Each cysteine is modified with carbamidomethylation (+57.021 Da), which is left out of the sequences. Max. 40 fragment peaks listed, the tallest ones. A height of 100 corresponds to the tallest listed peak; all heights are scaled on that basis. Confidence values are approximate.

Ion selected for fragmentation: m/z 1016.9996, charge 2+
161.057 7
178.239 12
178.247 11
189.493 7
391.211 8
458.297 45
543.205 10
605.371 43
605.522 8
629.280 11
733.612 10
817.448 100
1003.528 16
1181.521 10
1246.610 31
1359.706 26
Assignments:
458.297 → y4
605.371 → y5
817.448 → y7
1003.528 → y8
1246.610 → y10
1359.706 → y11
543.205 → b5-18
Candidate: ESTNELLDQWPDFPTLK (fairly high, 90%)
Modifications: none
Formula: C92H137N21O31
Backbone bonds with an ion: 6 of 16
Protein match: Midasin (LOC113494871, A0A7E5VLK3)
Position in protein: 3586-3602
Species: Trichoplusia ni
Order taken from the database: E1-L6, D8-Q9, P11-D12, P14-K17

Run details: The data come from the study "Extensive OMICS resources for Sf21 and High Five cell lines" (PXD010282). Species listed for the study: Spodoptera frugiperda and Trichoplusia ni. Recorded for this sample: strain: High Five; material: cells; extract: tryptic peptides, high pH reversed-phase prefractionated; method: MaxQuant Andromeda peak list, HCD FTMS. The enzyme used for digestion was trypsin. Fragment peaks have been charge-reduced to 1+ wherever their charge could be determined.